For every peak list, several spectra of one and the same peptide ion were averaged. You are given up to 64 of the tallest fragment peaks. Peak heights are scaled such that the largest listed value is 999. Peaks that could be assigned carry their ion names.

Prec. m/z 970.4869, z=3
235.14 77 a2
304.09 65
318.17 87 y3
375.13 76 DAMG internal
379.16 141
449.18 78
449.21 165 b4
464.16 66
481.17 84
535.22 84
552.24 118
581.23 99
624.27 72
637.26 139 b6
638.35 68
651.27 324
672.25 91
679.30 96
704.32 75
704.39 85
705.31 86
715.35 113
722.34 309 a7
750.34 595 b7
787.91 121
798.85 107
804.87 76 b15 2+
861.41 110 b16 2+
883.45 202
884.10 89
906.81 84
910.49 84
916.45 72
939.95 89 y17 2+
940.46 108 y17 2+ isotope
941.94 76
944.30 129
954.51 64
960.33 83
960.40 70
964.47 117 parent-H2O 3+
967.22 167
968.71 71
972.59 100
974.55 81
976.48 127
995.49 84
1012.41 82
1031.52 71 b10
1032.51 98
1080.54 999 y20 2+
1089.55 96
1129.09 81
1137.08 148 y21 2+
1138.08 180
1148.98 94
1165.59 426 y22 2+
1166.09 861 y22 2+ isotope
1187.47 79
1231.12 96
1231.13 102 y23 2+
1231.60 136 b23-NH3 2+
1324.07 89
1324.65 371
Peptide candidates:
1. YVDAMGLPIASDHTHLTTEAQVQLGNK [90%]
PTMs: none; Chemical formula: C126H201N35O42S; Calculated monoisotopic mass: 2908.4389 Da; Matched intensity: 49%; Stretches of unproven order: Y1-A4, P8-A10, S11-H15, T17-L24, G25-K27

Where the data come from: The sample analysed here came from Zea mays. Fragmented by CID.